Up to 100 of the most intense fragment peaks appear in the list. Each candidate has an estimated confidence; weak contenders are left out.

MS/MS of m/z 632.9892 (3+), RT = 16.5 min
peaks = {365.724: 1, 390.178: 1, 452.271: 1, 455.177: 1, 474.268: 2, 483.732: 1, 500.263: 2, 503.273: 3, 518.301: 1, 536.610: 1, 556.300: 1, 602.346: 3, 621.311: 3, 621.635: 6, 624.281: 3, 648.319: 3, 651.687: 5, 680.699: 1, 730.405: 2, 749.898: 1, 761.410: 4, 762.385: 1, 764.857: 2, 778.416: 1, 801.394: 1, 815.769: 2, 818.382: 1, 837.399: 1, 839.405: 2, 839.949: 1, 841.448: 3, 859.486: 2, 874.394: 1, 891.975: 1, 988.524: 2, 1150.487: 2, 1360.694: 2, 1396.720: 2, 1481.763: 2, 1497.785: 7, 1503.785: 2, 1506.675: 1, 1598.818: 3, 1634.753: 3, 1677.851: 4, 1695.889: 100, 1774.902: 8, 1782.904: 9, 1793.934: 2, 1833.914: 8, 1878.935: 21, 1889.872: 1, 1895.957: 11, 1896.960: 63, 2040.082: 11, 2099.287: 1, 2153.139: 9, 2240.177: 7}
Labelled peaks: y6 2+ (365.724) | internal PTFK (474.268) | y4 (503.273) | y5 (602.346) | b11 2+ (648.319) | b7 (762.385) | y14-NH3 2+ (839.949) | y7-H2O (841.448) | y7 (859.486) | y15 2+ (891.975) | y8 (988.524) | b10-NH3 (1150.487) | y12 (1497.785) | b13-NH3 (1506.675) | y13 (1598.818) | y14-H2O (1677.851) | y14 (1695.889) | y15 (1782.904) | precursor (1896.960)
Peptide call: NSPTFKSFEEKVENLK (confidence 0.99)
Modifications: none; Molecular formula: C85H133N21O28; Theoretical neutral mass: 1895.9629 Da; Intensity explained: 60%; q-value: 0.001; Protein's organism: Rattus norvegicus; Order taken from the database: F5-S7, E13-K16

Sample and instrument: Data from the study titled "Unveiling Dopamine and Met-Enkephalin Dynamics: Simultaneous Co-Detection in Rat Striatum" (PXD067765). Organism: Rattus norvegicus. Sample conditions: material: striatal slice releasate; extract: C18 microbead capture. The peptides went into the measurement without being digested by a protease. The peptides were measured on timsTOF Pro 2.